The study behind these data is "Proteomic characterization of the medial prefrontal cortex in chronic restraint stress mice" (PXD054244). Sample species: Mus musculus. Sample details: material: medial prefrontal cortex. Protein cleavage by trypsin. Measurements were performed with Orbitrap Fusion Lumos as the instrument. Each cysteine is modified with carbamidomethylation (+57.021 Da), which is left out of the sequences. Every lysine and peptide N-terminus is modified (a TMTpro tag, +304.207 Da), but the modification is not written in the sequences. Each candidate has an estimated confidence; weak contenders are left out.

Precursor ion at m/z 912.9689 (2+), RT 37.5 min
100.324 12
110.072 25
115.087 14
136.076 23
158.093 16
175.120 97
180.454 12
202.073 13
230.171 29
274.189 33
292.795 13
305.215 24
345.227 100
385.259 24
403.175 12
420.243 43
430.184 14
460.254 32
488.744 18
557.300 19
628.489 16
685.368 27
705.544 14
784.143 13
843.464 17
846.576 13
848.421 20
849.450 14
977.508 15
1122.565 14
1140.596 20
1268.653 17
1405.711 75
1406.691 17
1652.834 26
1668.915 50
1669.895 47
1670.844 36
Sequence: DHQYQFLEDAVR
Est. probability: 99%
Theoretical neutral mass: 1823.9127 Da | Share of listed intensity explained: 49% | Bonds covered: 9 of 11 | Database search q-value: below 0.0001 | From protein: Transcription intermediary factor 1-beta (Trim28, Q62318) | Location: 240-251 | Precursor neutral mass: 1823.923 Da
Fragment annotation: 110.072 (immonium H), 136.076 (immonium Y), 158.093 (y1-NH3), 175.120 (y1), 274.189 (y2), 305.215 (cleaved tag), 345.227 (y3), 420.243 (b1), 460.254 (y4), 557.300 (b2), 685.368 (b3), 848.421 (b4), 849.450 (y7), 977.508 (y8), 1122.565 (y9-H2O)